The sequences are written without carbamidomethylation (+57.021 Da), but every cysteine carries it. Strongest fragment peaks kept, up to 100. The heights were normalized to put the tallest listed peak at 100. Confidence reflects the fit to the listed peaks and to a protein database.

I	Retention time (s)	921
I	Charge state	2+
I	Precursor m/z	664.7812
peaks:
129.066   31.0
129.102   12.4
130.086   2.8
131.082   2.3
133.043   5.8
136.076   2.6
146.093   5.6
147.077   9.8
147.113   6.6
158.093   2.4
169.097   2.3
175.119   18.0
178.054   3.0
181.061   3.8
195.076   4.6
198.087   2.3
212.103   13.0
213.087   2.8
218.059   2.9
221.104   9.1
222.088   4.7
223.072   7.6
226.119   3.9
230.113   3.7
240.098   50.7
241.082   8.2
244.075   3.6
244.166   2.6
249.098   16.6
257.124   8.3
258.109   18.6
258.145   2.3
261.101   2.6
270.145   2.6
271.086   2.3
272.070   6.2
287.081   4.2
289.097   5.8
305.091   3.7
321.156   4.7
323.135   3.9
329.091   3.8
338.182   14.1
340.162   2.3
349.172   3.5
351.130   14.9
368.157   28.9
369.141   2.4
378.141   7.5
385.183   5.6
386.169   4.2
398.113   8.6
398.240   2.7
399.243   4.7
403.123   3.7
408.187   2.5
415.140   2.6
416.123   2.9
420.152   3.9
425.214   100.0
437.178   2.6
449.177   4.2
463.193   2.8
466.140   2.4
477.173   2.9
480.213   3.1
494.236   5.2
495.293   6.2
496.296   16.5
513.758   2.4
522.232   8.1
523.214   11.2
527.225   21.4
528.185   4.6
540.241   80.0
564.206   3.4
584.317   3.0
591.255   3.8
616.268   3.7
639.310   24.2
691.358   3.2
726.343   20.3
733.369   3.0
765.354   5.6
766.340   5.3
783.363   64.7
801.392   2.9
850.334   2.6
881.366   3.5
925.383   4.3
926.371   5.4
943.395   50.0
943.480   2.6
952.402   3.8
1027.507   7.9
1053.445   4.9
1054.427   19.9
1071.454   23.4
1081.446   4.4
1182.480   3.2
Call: EQQCGSVN[Deamidated]SYR
Probability correct: 0.99
Could also be: nothing close
Mass error: +1.2 ppm
Explained intensity: 67%
Backbone bonds with an ion: 9 of 10
Peak labels: 175.119 -> y1, 338.182 -> y2, 425.214 -> y3, 540.241 -> y4, 639.310 -> y5, 726.343 -> y6, 783.363 -> y7, 943.395 -> y8, 1071.454 -> y9, 258.109 -> b2, 386.169 -> b3, 158.093 -> y1-17, 321.156 -> y2-17, 408.187 -> y3-17, 522.232 -> y4-18, 523.214 -> y4-17, 765.354 -> y7-18, 766.340 -> y7-17, 925.383 -> y8-18, 926.371 -> y8-17, 463.193 -> y8-18(2+), 1053.445 -> y9-18, 1054.427 -> y9-17, 527.225 -> y9-18(2+), 1182.480 -> y10-17, 591.255 -> y10-18(2+), 240.098 -> b2-18, 241.082 -> b2-17, 368.157 -> b3-18, 369.141 -> b3-17, 528.185 -> b4-18, 230.113 -> a2, 218.059 -> CG internal, 257.124 -> QQ internal, 261.101 -> QC-28 internal, 287.081 -> CGS-18 internal, 289.097 -> QC internal, 305.091 -> CGS internal, 133.043 -> C(cam) immonium, 136.076 -> Y immonium

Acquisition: Biological source: Homo sapiens. Sample conditions: clinical group: histologically normal; time: adult; material: CD4+ T cells; extract: basic reversed-phase peptide fractionation; method: basic reversed-phase fractionation, LTQ Orbitrap Elite; fraction: 01. Digested with trypsin. Fragmentation mode: HCD.